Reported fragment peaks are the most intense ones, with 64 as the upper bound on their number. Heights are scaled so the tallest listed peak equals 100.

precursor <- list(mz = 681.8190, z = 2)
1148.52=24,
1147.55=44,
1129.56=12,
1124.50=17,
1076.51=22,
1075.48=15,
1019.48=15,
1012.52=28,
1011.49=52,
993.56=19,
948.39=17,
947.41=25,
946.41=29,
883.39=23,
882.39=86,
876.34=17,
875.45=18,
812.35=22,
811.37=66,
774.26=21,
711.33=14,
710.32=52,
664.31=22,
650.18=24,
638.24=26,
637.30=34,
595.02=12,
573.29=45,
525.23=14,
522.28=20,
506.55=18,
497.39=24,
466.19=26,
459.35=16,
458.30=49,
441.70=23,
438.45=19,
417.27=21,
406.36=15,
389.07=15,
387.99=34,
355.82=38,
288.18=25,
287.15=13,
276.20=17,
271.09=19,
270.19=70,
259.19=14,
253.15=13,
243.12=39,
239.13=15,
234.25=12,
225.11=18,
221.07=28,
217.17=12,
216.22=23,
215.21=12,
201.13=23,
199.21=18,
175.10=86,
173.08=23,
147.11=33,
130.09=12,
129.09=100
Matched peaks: 276.20 y(2), 522.28 y(4), 637.30 y(5), 774.26 y(6), 387.99 y(6)²⁺, 875.45 y(7), 438.45 y(7)²⁺, 946.41 y(8), 1075.48 y(9), 288.18 b(3), 417.27 b(4), 259.19 y(2)-NH3, 270.19 b(3)-H2O, 147.11 a(2), 175.10 y(1) or b(2), 595.02 y(10)²⁺ or b(11)²⁺
Top candidate: SSLEATHDM[+15.9949]VTR (confident)
PTMs: oxidation on M9; Explained intensity: 27%; Cleavages seen: 7 of 11; Source protein: Microtubule-actin cross-linking factor 1, isoforms 1/2/3/4 (Macf1, Q9QXZ0); Protein positions: 4129-4140; Measured neutral mass: 1361.623 Da; Stretches of unproven order: S1-L3, M9-V10, T11-R12

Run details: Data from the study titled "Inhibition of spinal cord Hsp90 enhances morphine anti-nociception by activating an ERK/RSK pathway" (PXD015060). This one is from Mus musculus. Conditions of this sample: material: spinal cord lysate; extract: SDS-PAGE gel slice, in-gel trypsin digest. Spectra were acquired on Orbitrap Fusion Lumos. Fragments were measured at unit resolution, so match them within 0.5 m/z.